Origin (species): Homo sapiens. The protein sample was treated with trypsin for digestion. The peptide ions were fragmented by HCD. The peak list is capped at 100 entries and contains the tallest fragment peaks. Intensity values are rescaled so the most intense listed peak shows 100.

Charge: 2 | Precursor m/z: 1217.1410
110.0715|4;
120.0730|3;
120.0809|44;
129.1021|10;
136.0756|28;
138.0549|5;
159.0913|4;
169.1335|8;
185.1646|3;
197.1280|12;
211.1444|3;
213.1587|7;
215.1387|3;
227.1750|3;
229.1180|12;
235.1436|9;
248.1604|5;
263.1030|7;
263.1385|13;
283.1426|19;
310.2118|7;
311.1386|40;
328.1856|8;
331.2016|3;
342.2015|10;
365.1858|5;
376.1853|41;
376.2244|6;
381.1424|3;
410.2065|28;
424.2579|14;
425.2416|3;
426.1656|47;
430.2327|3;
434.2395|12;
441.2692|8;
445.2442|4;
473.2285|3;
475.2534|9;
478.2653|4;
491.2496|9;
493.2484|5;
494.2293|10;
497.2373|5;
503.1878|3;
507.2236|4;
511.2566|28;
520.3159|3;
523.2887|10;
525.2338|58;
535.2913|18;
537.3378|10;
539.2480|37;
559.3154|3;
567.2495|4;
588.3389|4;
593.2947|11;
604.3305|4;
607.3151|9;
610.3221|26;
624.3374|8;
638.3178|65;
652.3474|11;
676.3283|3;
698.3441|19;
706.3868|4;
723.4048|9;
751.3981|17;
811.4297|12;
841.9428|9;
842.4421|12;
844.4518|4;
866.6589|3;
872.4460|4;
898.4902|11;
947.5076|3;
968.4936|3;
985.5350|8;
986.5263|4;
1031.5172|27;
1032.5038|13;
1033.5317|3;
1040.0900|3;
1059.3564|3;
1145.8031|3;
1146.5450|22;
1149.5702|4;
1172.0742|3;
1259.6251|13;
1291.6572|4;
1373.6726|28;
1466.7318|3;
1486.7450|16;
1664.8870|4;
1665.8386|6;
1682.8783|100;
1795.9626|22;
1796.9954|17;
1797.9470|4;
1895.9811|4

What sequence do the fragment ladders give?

For the precursor at m/z 1217.1410 in charge state 2+, the neutral mass is 2432.267 Da.

y series, C-terminal residue first, counted from water plus a proton (19.018):
y2 248.1604: +229.1426 = a gap that may be K + T (this step gives no order)
y3 434.2395: +186.0791 = W
y4 535.2913: +101.0518 = T
y5 698.3441: +163.0528 = Y
y6 811.4297: +113.0856 = L/I
y8 1031.5172: +220.0875 = a gap that may be G + Y (this step gives no order)
y9 1146.5450: +115.0278 = D
y10 1259.6251: +113.0801 = L/I
y11 1373.6726: +114.0475 = N
y12 1486.7450: +113.0724 = L/I
y14 1682.8783: +196.1333 = a gap that may be P + V (this step gives no order)
y15 1795.9626: +113.0843 = L/I
Gap from the last y ion to MH+: 637.31 = an open gap

In the b series, reading runs from the N-terminus and begins at a proton (1.007):
b2 229.1180: +228.1107 = a gap that may be D + L/I, or E + V, or M + P (this step gives no order)
b3 376.1853: +147.0673 = F
b4 539.2480: +163.0627 = Y
b5 638.3178: +99.0698 = V
b6 751.3981: +113.0803 = L/I

That gives {228.1107}FYVL{196.1333}LNLD{220.0875}LYTW{229.1426}; these steps do not settle the rest. Read L as L or I.

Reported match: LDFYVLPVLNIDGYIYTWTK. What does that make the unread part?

LD weighs 228.111, for the gap of 228.1107.
PV weighs 196.121, for the gap of 196.1333.
GY weighs 220.085, for the gap of 220.0875.
TK weighs 229.143, for the gap of 229.1426.
Calculated mass 2432.267 Da; observed 2432.267 Da.

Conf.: firm, 99%
Matched peaks: imm F (120.0809), y1-H2O (129.1021), imm Y (136.0756), imm W (159.0913), internal-PV-CO (169.1335), internal-VL-CO (185.1646), internal-PV (197.1280), internal-LP (211.1444), internal-VL (213.1587), b2 (229.1180), internal-YV-CO (235.1436), y2 (248.1604), internal-DF (263.1030), internal-YV (263.1385), internal-FY-CO (283.1426), internal-VLP (310.2118), internal-FY (311.1386), b3 (376.1853), internal-YVL (376.2244), internal-FYV (410.2065), internal-PVLN (424.2579), internal-DFY (426.1656), y3 (434.2395), internal-GYIY (497.2373), a4 (511.2566), internal-FYVL (523.2887), internal-DFYV (525.2338), y4 (535.2913), internal-PVLNI (537.3378), b4 (539.2480), a5 (610.3221), b5 (638.3178), y5 (698.3441), a6 (723.4048), b6 (751.3981), y6 (811.4297), y14^2+ (841.9428), y14^2+ 13C (842.4421), y15^2+ (898.4902), y8 (1031.5172), y9 (1146.5450), y10 (1259.6251), y11 (1373.6726), y12 (1486.7450), y14-NH3 (1665.8386), y14 (1682.8783), y15 (1795.9626)